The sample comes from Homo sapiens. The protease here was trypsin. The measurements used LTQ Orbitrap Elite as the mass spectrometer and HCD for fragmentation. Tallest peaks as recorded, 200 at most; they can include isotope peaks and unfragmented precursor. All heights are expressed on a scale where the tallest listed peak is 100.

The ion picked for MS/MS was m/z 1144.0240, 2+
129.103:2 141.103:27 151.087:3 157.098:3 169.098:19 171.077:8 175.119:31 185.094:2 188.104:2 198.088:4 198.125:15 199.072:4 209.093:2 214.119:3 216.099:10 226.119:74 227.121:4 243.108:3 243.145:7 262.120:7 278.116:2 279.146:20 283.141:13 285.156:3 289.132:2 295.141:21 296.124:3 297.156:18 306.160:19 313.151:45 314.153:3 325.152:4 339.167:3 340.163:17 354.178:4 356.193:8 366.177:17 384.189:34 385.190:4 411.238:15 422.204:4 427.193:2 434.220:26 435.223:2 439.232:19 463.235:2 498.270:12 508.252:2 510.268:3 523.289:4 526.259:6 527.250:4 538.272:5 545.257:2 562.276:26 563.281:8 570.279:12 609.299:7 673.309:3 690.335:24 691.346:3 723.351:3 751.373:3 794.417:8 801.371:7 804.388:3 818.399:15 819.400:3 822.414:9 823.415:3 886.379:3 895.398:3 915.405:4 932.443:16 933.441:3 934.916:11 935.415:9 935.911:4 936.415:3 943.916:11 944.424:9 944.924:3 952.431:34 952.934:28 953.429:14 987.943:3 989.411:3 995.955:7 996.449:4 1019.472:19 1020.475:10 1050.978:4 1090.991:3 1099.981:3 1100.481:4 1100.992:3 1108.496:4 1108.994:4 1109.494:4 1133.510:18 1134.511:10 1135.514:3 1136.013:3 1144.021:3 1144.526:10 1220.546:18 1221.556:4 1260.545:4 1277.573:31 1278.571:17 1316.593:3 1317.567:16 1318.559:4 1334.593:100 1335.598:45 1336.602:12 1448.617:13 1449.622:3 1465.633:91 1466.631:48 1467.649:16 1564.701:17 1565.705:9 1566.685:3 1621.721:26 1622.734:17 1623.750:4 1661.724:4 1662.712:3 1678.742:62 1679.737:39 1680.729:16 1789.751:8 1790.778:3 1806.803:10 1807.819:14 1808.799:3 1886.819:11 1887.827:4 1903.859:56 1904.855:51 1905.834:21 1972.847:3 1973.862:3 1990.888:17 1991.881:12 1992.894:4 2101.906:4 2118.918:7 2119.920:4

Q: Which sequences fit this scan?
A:
1) APQSPQGGVMGGSNSNQQQQMR | confident

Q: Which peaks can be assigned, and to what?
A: y1 +R 175.119, y2 +M 306.160, y3 +Q 434.220, y4 +Q 562.276, y5 +Q 690.335, y6 +Q 818.399, y7 +N 932.443, y8 +S 1019.472, y9 +N 1133.510, y10 +S 1220.546, y11 +G 1277.573, y12 +G 1334.593, y13 +M 1465.633, y14 +V 1564.701, y15 +G 1621.721, y16 +G 1678.742, y17 +Q 1806.803, y18 +P 1903.859, y18²⁺ 952.431, y19 +S 1990.888, y19²⁺ 995.955, y21²⁺ +PQ 1108.496, b2 +AP 169.098, b3 +Q 297.156, b4 +S 384.189, b6 +PQ 609.299, b8 +GG 723.351, b9 +V 822.414, y2-NH3 289.132, y4-NH3 545.257, y5-NH3 673.309, y6-NH3 801.371, y7-NH3 915.405, y11-NH3 1260.545, y12-NH3 1317.567, y13-NH3 1448.617, y16-NH3 1661.724, y17-NH3²⁺ 895.398, y18-NH3 1886.819, y18-NH3²⁺ 943.916, y20-NH3 2101.906, y20-H2O²⁺ 1050.978, y21-NH3²⁺ 1099.981, b2-H2O 151.087, b3-H2O 279.146, b4-H2O 366.177, b5-H2O 463.235, a2 141.103, a4 356.193, a9 794.417, p²⁺ 1144.021, internal GV-CO 129.103, internal GV 157.098, internal SP 185.094, internal QS-CO 188.104, internal QS-H2O 198.088, internal PQ-CO 198.125, internal GGV 214.119, internal QS 216.099, internal PQ 226.119, internal NQ 243.108, internal PQG 283.141, internal PQS-H2O 295.141, internal PQS 313.151, internal PQGG 340.163, internal PQGGV 439.232, internal PQ+i 227.121, internal PQS+i 314.153, b4+i 385.190, y3+i 435.223, y4+i 563.281, y6+i 819.400, b9+i 823.415, y7+i 933.441, y18-NH3²⁺+i 944.424, y18-NH3²⁺+2i 944.924, y18²⁺+i 952.934, y18²⁺+2i 953.429, y19²⁺+i 996.449, y8+i 1020.475, y21-NH3²⁺+i 1100.481, y21-NH3²⁺+2i 1100.992, y21²⁺+i 1108.994, y21²⁺+2i 1109.494, y9+i 1134.511, y9+2i 1135.514, y10+i 1221.556, y11+i 1278.571, y12-NH3+i 1318.559, y12+i 1335.598, y12+2i 1336.602, y13-NH3+i 1449.622, y13+i 1466.631, y14+i 1565.705, y15+i 1622.734, y15+2i 1623.750, y16+i 1679.737, y16+2i 1680.729, y17+i 1807.819, y18-NH3+i 1887.827, y18+i 1904.855, y19+i 1991.881, y19+2i 1992.894

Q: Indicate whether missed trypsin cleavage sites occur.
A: No, none.

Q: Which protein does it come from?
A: Transcriptional coactivator YAP1 (YAP1, P46937), residues 286 to 307.